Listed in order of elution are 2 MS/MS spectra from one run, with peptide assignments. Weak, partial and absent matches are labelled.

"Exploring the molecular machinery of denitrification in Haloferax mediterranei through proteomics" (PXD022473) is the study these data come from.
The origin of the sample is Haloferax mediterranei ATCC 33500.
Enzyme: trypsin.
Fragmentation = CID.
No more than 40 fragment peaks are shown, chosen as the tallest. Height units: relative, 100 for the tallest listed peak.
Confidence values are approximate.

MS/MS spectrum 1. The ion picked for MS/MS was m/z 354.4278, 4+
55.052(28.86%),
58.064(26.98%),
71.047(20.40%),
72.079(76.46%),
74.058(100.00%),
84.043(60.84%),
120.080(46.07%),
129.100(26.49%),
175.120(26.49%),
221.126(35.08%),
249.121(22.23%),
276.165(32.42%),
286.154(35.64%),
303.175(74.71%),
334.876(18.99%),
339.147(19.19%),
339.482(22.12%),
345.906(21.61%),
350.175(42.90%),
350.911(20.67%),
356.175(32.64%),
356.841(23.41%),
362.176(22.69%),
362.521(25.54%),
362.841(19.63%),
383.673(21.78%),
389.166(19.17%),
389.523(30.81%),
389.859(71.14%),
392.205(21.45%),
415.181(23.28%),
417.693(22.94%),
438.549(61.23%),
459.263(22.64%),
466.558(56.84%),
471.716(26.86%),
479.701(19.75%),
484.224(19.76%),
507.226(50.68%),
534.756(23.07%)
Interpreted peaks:
175.12,y1
303.18,y2
459.26,y4
389.52,y10^3
438.55,y11^3
249.12,b2
507.23,b9^2
286.15,y2-NH3
74.06,a1
221.13,a2
72.08,imm V
84.04,imm Q-NH3
120.08,imm F
Proposed peptides: {"TFVMVKPDGVQR with a calcium ion in place of two protons (+37.947 Da) (unlocalised)": 0.90}
Source protein: Nucleoside diphosphate kinase (ndk, I3R868)
Measured neutral mass: 1413.682 Da

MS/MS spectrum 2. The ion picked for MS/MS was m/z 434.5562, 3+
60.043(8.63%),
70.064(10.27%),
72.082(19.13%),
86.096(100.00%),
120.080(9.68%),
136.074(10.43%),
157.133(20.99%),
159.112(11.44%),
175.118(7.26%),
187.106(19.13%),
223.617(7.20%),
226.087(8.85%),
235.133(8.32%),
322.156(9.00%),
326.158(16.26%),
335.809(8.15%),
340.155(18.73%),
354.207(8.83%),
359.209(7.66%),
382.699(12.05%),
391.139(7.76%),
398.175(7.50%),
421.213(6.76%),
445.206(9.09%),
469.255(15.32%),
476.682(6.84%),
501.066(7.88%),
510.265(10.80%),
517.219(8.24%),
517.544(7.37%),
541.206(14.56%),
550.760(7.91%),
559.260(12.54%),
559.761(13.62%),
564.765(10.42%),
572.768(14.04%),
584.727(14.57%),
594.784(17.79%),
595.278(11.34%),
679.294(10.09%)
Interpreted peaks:
175.12,y1
510.27,y4
559.26,y9^2
594.78,y10^2
421.21,y3-H2O
157.13,a2
72.08,imm V
86.10,imm L/I
136.07,imm Y
559.76,y9^2 13C
Proposed peptides: {"LALDVEIATYR and a potassium ion in place of a proton (+37.956 Da), position not fixed by the fragments": 0.65}
Measured neutral mass: 1300.647 Da